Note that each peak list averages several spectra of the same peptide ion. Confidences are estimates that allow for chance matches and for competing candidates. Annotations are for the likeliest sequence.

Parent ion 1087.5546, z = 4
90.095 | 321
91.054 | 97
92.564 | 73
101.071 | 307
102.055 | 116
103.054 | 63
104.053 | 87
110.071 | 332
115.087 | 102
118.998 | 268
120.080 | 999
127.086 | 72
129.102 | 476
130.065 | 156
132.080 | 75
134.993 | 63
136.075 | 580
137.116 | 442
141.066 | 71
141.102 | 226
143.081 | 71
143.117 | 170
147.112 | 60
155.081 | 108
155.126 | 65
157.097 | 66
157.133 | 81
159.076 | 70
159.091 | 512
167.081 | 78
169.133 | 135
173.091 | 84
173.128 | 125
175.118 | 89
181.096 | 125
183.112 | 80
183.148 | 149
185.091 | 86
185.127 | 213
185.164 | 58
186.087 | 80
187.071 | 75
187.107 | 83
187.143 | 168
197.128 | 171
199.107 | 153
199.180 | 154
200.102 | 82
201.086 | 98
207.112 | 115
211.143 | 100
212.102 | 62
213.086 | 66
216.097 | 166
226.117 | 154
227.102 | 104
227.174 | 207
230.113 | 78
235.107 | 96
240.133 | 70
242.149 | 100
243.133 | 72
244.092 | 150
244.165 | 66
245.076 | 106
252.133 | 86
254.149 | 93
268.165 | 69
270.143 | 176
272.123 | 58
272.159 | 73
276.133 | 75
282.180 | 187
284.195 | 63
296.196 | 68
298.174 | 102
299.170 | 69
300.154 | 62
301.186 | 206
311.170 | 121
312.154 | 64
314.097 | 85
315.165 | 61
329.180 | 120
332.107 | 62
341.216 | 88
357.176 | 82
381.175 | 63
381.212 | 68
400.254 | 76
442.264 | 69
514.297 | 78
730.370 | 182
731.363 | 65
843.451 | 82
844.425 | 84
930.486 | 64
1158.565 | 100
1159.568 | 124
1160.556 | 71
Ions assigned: 147.112 = y_1 +K | 244.165 = y_2 +P | 301.186 = y_3 +G | 400.254 = y_4 +V | 514.297 = y_5 +N | 730.370 = y_7 +SE | 843.451 = y_8 +I | 930.486 = y_9 +S | 227.174 = b_2 +IL | 129.102 = y_1-H2O | 357.176 = y_7-NH3^2+ | 199.180 = a_2 | 252.133 = TPA-H2O internal | 254.149 = VGP internal | 270.143 = TPA internal | 272.159 = TLG internal | 282.180 = LAP internal | 298.174 = PSL internal | 311.170 = INT-H2O internal | 329.180 = INT internal | 341.216 = LIN internal | 442.264 = LINT internal | 101.071 = immonium Q | 102.055 = immonium E | 120.080 = immonium F | 136.075 = immonium Y | 159.091 = immonium W | 731.363 = y_7 isotope
Proposed peptide: ILINTPASQGGIGDLYNFKLAPSLTLGCGSWGGN(+0.98)SISENVGPK
Reliability: 25%
Alternative assignments: ILIN(+0.98)TPASQGGIGDLYNFKLAPSLTLGCGSWGGNSISENVGPK, 20%; ILINTPASQGGIGDLYN(+0.98)FKLAPSLTLGCGSWGGNSISENVGPK, 10%; anything else, 45%
Too few site-determining ions to place the modification firmly.

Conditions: Taxon: Escherichia coli. Fragmentation technique: HCD.